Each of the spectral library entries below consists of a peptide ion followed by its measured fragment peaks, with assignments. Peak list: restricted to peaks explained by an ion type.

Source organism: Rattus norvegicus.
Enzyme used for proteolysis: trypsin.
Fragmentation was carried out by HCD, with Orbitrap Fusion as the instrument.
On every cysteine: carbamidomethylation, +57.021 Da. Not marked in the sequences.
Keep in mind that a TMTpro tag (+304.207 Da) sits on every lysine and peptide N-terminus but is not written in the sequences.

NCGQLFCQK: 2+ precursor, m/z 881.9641
764.368; 100 "b4+"
451.320; 74 "y1+"
877.453; 72 "b5+"
739.409; 65 "y3+"
419.258; 61 "b1+"
305.215; 58 "intact tag"
886.478; 54 "y4+"
1024.520; 49 "b6+"
736.374; 36 "a4+"
579.379; 33 "y2+"
999.562; 32 "y5+"
849.458; 22 "a5+"
551.293; 22 "a2+"
636.310; 21 "b3+"
579.288; 18 "b2+"
873.451; 18 "p-NH3++"
996.525; 17 "a6+"
1184.549; 16 "b7+"
1344.671; 14 "y8+"
1156.557; 12 "a7+"
562.352; 12 "y2-NH3+"
346.118; 12 "CGQ internal"
1312.611; 11 "b8+"
1184.643; 11 "y7+"
391.263; 9 "a1+"
747.343; 7 "b4-NH3+"
ID confidence: 0.99

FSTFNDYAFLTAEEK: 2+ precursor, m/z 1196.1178
451.320; 100 "y1+"
305.215; 70 "intact tag"
1016.500; 44 "b6+"
452.283; 33 "b1+"
424.289; 19 "a1+"
709.406; 18 "y3+"
881.491; 17 "y5+"
580.363; 17 "y2+"
640.363; 15 "b3+"
787.431; 15 "b4+"
1179.562; 15 "b7+"
539.316; 14 "b2+"
780.442; 13 "y4+"
1250.601; 13 "b8+"
994.573; 13 "y6+"
1141.640; 12 "y7+"
759.437; 11 "a4+"
901.474; 9 "b5+"
120.081; 9 "immonium F"
511.321; 9 "a2+"
1151.574; 9 "a7+"
1397.671; 9 "b9+"
136.076; 7 "immonium Y"
1375.739; 7 "y9+"
622.353; 6 "b3-H2O+"
ID confidence: 0.99

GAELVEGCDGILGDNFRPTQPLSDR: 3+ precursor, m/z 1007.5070
893.465; 100 "y16++"
175.119; 91 "y1+"
665.846; 71 "y11++"
913.473; 46 "y8+"
562.316; 33 "b3+"
675.399; 33 "b4+"
774.468; 32 "b5+"
587.315; 24 "y5+"
903.510; 20 "b6+"
1059.504; 19 "y19++"
362.236; 13 "b1+"
1235.590; 13 "b9+"
433.273; 12 "b2+"
1001.835; 10 "p-NH3+++"
1292.610; 8 "b10+"
158.092; 8 "y1-NH3+"
884.959; 8 "y16-NH3++"
377.178; 7 "y3+"
570.289; 7 "y5-NH3+"
360.151; 7 "y3-NH3+"
1313.664; 7 "y11-NH3+"
1124.526; 6 "y20++ 13C"
333.086; 6 "GCD internal"
1485.708; 6 "y13-NH3+"
290.146; 6 "y2+"
960.532; 6 "b7+"
405.278; 6 "a2+"
647.405; 6 "a4+"
657.335; 5 "y11-NH3++"
1312.670; 5 "y11-H2O+"
305.215; 5 "intact tag"
1331.688; 5 "y11+ 13C"
751.871; 5 "y13++"
534.321; 4 "a3+"
1330.679; 4 "y11+"
1599.796; 4 "y14-NH3+ 13C"
746.474; 4 "a5+"
1768.912; 4 "y16-NH3+"
1124.027; 4 "y20++"
715.374; 4 "y6+"
1199.615; 4 "y10-NH3+"
418.220; 4 "NFR internal"
884.461; 4 "y16-H2O++"
1598.790; 4 "y14-NH3+"
462.129; 4 "EGCD internal"
ID confidence: 0.99

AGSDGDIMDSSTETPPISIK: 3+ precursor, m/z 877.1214
807.381; 100 "b6+"
479.817; 92 "y6++"
451.320; 80 "y1+"
958.626; 76 "y6+"
651.436; 67 "y3+"
920.464; 64 "b7+"
861.573; 34 "y5+"
635.332; 28 "b4+"
564.405; 24 "y2+"
305.215; 21 "intact tag"
1166.533; 19 "b9+"
1051.504; 17 "b8+"
376.252; 17 "b1+"
431.291; 16 "y5++"
764.521; 12 "y4+"
298.176; 9 "PIS internal"
395.230; 9 "PPIS internal"
520.305; 8 "b3+"
308.197; 7 "PPI internal"
692.353; 7 "b5+"
213.087; 7 "TE-H2O internal"
1059.675; 7 "y7+"
247.075; 7 "MD internal"
433.274; 7 "b2+"
348.257; 7 "a1+"
334.107; 7 "MDS internal"
203.066; 6 "SD internal"
508.313; 6 "PPISI internal"
203.103; 6 "TE-CO internal"
940.617; 5 "y6-H2O+"
1253.564; 5 "b10+"
231.098; 5 "TE internal"
892.471; 5 "a7+"
1570.685; 4 "b13+"
789.370; 4 "b6-H2O+"
195.113; 4 "PP internal"
ID confidence: 0.99

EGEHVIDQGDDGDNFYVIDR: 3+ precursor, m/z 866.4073
379.194; 100 "b4++"
620.321; 59 "b3+"
175.119; 17 "y1+"
757.380; 17 "b4+"
428.728; 17 "b5++"
926.473; 10 "y7+"
1098.521; 9 "y9+"
542.783; 9 "b7++"
592.326; 6 "a3+"
403.230; 5 "y3+"
1213.548; 5 "y10+"
502.298; 5 "y4+"
434.257; 5 "b1+"
729.385; 5 "a4+"
1386.599; 5 "y12+ 13C"
1385.596; 4 "y12+"
665.362; 4 "y5+"
856.448; 4 "b5+"
1496.630; 4 "y13-NH3+"
485.270; 3 "b6++"
491.278; 3 "b2+"
290.146; 3 "y2+"
370.188; 3 "b4-H2O++"
1628.680; 3 "y14+"
812.429; 3 "y6+"
273.119; 2 "y2-NH3+"
1328.575; 2 "y11+"
1742.768; 2 "y15+ 13C"
1514.658; 2 "y13+ 13C"
1084.558; 2 "b7+"
209.140; 2 "HV-CO internal"
828.454; 2 "a5+"
893.396; 2 "b14++"
969.531; 2 "b6+"
1741.767; 2 "y15+"
324.130; 1 "GEH internal"
237.135; 1 "HV internal"
1041.500; 1 "y8+"
1513.654; 1 "y13+"
158.092; 1 "y1-NH3+"
244.093; 1 "DQ internal"
386.204; 1 "y3-NH3+"
ID confidence: 0.99